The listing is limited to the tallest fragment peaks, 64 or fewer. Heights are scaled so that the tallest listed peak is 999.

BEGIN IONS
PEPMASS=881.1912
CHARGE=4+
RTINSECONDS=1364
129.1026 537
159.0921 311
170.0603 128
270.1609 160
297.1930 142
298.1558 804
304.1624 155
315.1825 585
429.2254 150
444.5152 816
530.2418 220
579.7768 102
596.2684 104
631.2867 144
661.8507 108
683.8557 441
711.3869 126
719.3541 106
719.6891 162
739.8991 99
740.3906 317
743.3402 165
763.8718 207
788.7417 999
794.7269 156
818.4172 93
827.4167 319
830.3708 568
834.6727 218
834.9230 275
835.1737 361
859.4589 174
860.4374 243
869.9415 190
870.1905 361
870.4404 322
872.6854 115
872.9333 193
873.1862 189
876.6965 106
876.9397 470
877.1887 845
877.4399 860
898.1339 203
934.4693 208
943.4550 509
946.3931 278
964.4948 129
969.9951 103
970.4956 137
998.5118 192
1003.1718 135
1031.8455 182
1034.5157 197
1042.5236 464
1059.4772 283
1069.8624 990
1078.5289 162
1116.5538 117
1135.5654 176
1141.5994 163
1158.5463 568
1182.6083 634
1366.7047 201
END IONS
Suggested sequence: WKNSDEADLVPAKEANVKC[Carbamidomethyl]PQVVISFYEER (confidence 99%)
PTMs: carbamidomethylation on C19
Chemical formula: C156H241N41O50S
Calculated mass: 3520.7297 Da
Mass error: +1.7 ppm
Intensity explained: 78%
Bond coverage: 20 of 29
Species: Homo sapiens
Precursor neutral mass: 3520.736 Da
Assigned peaks: 159.09 (imm(W)) | 297.19 (internal PAK) | 298.16 (b2-NH3) | 304.16 (y2) | 315.18 (b2) | 429.23 (b3) | 530.24 (b9(2+)) | 579.78 (b10(2+)) | 596.27 (y4) | 631.29 (b5) | 683.86 (y11(2+)) | 719.35 (b19(3+)) | 719.69 (b19(3+)+i) | 743.34 (y5) | 763.87 (y12(2+)) | 788.74 (y20(3+)) | 827.42 (b22(3+)) | 830.37 (y6) | 834.67 (y29(4+)) | 834.92 (y29(4+)+i) | 835.17 (y29(4+)+2i) | 859.46 (y22(3+)) | 860.44 (b23(3+)) | 876.70 (precursor-H2O(4+)) | 876.94 (precursor-NH3(4+)) | 877.19 (precursor-NH3(4+)+i) | 877.44 (precursor-NH3(4+)+2i) | 898.13 (b24(3+)) | 934.47 (b17(2+)) | 943.46 (y7) | 946.39 (b8) | 964.49 (y25(3+)) | 970.00 (y16(2+)) | 970.50 (y16(2+)+i) | 998.51 (b18(2+)) | 1031.85 (y27(3+)) | 1034.52 (y17(2+)) | 1042.52 (y8) | 1059.48 (b9) | 1069.86 (y28(3+)) | 1078.53 (b19(2+)) | 1116.55 (b29(3+)) | 1141.60 (y9) | 1158.55 (b10) | 1182.61 (y20(2+)) | 1366.70 (y11)

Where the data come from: The sample was prepared from Homo sapiens. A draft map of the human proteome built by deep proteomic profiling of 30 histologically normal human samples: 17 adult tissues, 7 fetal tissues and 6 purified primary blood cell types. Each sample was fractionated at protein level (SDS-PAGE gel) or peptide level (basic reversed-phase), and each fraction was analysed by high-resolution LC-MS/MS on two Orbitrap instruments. Proteolysis: trypsin. Note that fragmentation was by HCD.